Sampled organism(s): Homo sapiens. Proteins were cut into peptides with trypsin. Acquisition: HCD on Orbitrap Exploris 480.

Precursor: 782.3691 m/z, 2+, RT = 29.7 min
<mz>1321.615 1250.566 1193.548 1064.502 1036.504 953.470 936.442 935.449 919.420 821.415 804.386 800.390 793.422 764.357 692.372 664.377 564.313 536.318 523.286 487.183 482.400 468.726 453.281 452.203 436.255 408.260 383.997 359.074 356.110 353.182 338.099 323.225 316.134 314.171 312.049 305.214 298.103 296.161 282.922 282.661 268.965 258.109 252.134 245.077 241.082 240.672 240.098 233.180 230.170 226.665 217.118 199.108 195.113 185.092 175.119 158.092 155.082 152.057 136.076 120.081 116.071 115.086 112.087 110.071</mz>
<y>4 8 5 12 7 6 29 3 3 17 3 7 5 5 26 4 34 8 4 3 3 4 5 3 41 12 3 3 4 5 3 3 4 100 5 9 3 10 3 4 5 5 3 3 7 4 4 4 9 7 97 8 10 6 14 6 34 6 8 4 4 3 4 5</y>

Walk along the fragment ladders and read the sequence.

Precursor (2+) at m/z 782.3691: neutral mass 1562.724 Da.

b series, N-terminal residue first, counted from a proton (1.007):
b1 436.255: +435.248 = M with the terminal +304.21
b2 564.313: +128.058 = Q
b3 692.372: +128.059 = Q
b4 821.415: +129.043 = E
b5 936.442: +115.027 = D
b6 1064.502: +128.060 = Q
b7 1193.548: +129.046 = E
b8 1250.566: +57.018 = G
Last b -> MH+ - H2O (whole peptide): 295.15 = an unread stretch

From these steps alone: [TMTpro]-MQQEDQEG[gap 295.15].

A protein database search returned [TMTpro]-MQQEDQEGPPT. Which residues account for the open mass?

The gap of 295.15 is PPT, calculated 295.153.
The whole peptide comes to 1562.721 Da, against 1562.724 measured.

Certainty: 99%
Annotation: {"314.171": "y3", "217.118": "y2", "436.255": "b1", "155.082": "int(GP)", "564.313": "b2", "936.442": "b5", "692.372": "b3", "821.415": "b4", "1064.502": "b6", "408.260": "a1", "296.161": "y3-H2O", "195.113": "int(PP)", "305.214": "tag ion", "199.108": "y2-H2O", "536.318": "a2", "1250.566": "b8", "1036.504": "a6", "793.422": "a4", "1193.548": "b7", "258.109": "int(QE)", "353.182": "y4-H2O", "664.377": "a3", "240.098": "int(QE-H2O)", "252.134": "int(GPP)", "804.386": "b4-NH3", "919.420": "b5-NH3", "245.077": "int(ED)"}